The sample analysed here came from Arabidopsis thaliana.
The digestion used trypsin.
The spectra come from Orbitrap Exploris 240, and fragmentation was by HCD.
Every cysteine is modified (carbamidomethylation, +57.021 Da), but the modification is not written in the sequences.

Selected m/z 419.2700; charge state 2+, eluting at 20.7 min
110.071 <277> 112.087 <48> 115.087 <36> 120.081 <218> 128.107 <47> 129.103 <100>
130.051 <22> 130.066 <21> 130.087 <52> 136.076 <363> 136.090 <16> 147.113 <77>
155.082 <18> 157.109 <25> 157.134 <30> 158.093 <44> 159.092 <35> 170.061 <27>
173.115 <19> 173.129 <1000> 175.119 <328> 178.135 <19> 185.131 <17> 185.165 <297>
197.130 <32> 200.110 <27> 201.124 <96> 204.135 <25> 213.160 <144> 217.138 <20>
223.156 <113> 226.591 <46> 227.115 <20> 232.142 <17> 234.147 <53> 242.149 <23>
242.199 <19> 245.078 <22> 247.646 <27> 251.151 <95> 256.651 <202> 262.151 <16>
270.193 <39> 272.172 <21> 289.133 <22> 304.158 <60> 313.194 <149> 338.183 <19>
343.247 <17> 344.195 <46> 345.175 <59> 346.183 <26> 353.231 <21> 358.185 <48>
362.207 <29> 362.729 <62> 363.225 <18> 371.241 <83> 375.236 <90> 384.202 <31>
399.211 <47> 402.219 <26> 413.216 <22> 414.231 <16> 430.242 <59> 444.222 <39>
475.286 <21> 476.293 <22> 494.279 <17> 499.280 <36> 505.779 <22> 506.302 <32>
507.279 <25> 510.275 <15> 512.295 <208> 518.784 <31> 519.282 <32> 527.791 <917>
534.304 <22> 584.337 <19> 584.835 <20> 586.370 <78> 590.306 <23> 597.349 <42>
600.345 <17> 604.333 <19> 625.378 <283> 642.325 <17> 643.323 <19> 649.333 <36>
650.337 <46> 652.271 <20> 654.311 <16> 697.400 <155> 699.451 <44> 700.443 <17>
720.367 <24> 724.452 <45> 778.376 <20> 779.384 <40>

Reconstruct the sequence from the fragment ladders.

The precursor ion at m/z 419.2700 carries charge 2+, so its neutral mass is 836.525 Da.

y-ion ladder, read starting at the C-terminus, from H2O plus a proton (19.018):
y1 175.119: +156.101 = R
y3 375.236: +200.117 = a gap, perhaps L/I + S, or T + V
y4 512.295: +137.059 = H
y5 625.378: +113.083 = L/I
y6 724.452: +99.074 = V
From the last y ion up to MH+: 113.08 = L/I

These steps get as far as LVLH[200.117 Da]R, leaving the gaps open. Each L may be isoleucine.

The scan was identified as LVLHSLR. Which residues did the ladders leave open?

The gap of 200.117 is SL, calculated 200.116.
The whole peptide comes to 836.523 Da, against 836.525 measured.

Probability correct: 0.95
Marked peaks:
m/z 110.071: Imm-H
m/z 112.087: Imm-R-NH3
m/z 157.109: y1-H2O
m/z 158.093: y1-NH3
m/z 175.119: y1
m/z 185.165: a2
m/z 213.160: b2
m/z 247.646: y4-H2O++
m/z 256.651: y4++
m/z 270.193: y2-H2O
m/z 313.194: y5++
m/z 338.183: int. LHS
m/z 362.729: y6++
m/z 375.236: y3
m/z 512.295: y4
m/z 625.378: y5
m/z 724.452: y6